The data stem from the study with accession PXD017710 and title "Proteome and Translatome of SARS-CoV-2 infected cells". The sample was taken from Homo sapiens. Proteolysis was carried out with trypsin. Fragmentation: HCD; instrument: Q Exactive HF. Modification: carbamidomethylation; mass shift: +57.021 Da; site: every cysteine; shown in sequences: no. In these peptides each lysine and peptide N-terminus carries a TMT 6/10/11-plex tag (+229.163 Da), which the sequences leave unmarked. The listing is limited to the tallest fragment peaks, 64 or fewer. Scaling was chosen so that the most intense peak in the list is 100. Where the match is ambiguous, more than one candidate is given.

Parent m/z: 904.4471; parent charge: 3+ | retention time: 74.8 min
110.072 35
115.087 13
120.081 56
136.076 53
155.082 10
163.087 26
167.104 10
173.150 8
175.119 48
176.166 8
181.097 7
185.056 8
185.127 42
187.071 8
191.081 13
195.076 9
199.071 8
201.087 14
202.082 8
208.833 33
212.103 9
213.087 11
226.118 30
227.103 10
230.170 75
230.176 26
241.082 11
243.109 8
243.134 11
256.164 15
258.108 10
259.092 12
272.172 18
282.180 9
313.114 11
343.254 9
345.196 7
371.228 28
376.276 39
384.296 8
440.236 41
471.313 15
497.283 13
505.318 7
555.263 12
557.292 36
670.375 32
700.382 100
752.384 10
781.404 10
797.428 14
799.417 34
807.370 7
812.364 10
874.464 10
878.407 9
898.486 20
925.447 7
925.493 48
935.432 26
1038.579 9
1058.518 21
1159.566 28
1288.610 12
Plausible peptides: {"LQNDPQLEAEYQQLQEDHQR": "almost certain"}
Chemical formula: C112[13C]4H180N33[15N]O41 | Calculated mass: 2710.3150 Da | Backbone bonds with an ion: 11 of 19 | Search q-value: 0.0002 | Observed mass: 2710.319 Da
Annotated peaks: [(175.12, "y1 +R"), (440.24, "y3 +HQ"), (555.26, "y4 +D"), (812.36, "y6 +QE"), (925.45, "y7 +L"), (343.25, "b1 +L"), (471.31, "b2 +Q"), (700.38, "b4 +ND"), (797.43, "b5 +P"), (925.49, "b6 +Q"), (1038.58, "b7 +L"), (110.07, "immonium H"), (136.08, "immonium Y"), (230.17, "whole tag")]